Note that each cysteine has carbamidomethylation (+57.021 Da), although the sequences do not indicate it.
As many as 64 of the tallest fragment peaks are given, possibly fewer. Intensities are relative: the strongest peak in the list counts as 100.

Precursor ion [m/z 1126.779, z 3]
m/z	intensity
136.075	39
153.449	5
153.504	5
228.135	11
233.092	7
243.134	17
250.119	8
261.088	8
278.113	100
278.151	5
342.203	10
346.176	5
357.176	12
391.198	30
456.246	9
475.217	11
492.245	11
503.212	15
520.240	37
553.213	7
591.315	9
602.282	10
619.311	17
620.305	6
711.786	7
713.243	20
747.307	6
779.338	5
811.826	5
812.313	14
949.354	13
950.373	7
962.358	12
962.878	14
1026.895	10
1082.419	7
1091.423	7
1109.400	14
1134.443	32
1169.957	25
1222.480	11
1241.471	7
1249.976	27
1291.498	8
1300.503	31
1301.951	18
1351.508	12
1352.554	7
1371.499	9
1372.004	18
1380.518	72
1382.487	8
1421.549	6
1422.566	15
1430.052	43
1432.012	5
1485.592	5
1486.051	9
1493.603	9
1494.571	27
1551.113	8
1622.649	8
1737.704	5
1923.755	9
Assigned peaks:
553.213,y4
713.243,y5 +C
812.313,y6 +V
1109.400,y8 +CH
1222.480,y9 +L
1422.566,y11 +AE
711.786,y11++
1493.603,y12 +A
747.307,y12++
1622.649,y13 +E
811.826,y13++
1923.755,y16 +GED
1026.895,y17++ +E
1134.443,y19++ +SQ
1169.957,y20++ +A
1249.976,y21++ +C
1300.503,y22++ +T
1380.518,y23++ +C
1430.052,y24++ +V
1494.571,y25++ +E
1551.113,y26++ +L
278.113,b2 +YN
391.198,b3 +L
520.240,b4 +E
619.311,b5 +V
779.338,b6 +C
1082.419,y18-NH3++
1241.471,y21-NH3++
1291.498,y22-H2O++
1371.499,y23-H2O++
1372.004,y23-NH3++
1421.549,y24-NH3++
1486.051,y25-NH3++
261.088,b2-NH3
503.212,b4-NH3
602.282,b5-NH3
250.119,a2
492.245,a4
591.315,a5
228.135,int(NL)
243.134,int(LE)
342.203,int(LEV)
357.176,int(NLE)
456.246,int(NLEV)
136.075,immonium Y
Candidate: YNLEVCTCASQEGEDEAAELCHVCCMDK
Confidence: 99%
PTMs: only the fixed ones
Chemical formula: C133H208N38O53S6
Theoretical neutral mass: 3377.3073 Da
Cleavages seen: 18 of 27
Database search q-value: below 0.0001
Species: Scophthalmus maximus
Order not shown by the fragments: Y1-N2, S10-Q11, G13-D15, A18-E19, C21-H22, C25-K28

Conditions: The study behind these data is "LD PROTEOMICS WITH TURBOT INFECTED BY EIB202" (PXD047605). The sample material stems from Scophthalmus maximus. The digesting enzyme was trypsin. Instrument: Q Exactive HF (fragmentation by HCD).